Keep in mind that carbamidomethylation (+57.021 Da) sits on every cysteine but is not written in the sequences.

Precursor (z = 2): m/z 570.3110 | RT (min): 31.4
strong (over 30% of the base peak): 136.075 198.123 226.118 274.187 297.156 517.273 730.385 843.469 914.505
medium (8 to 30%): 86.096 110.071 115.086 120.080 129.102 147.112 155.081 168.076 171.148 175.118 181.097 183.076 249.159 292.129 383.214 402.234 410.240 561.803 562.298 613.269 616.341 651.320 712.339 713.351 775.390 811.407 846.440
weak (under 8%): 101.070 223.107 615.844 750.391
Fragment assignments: 175.12 [y1 +R]; 274.19 [y2 +V]; 517.27 [y5 +GAD]; 616.34 [y6 +V]; 730.39 [y7 +N]; 843.47 [y8 +I]; 914.51 [y9 +A]; 226.12 [b2 +[Delta:H(2)C(2)]-AQ]; 297.16 [b3 +A]; 410.24 [b4 +I]; 713.35 [y7-NH3]; 198.12 [a2]; 561.80 [precursor-NH3++]; 86.10 [immonium L/I]; 101.07 [immonium Q]
ID: [Delta:H(2)C(2)]-AQAINVGADVR (0.90)
Monoisotopic mass: 1138.6095 Da
Matched intensity: 64%
Backbone bonds with an ion: 7 of 10
Observed mass: 1138.607 Da
Residues whose order the peaks leave open: A1-Q2, G7-D9

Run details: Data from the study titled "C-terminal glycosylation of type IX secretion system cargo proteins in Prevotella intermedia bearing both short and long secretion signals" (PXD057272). Species of origin: Prevotella intermedia ATCC 25611 = DSM 20706. The sample: strain: ATCC 25611; medium: brain-heart infusion and tryptic soy broth with hemin, vitamin K and cysteine; time: 24 h growth. Peptides were generated by digestion with trypsin. Spectra from Orbitrap Fusion Lumos.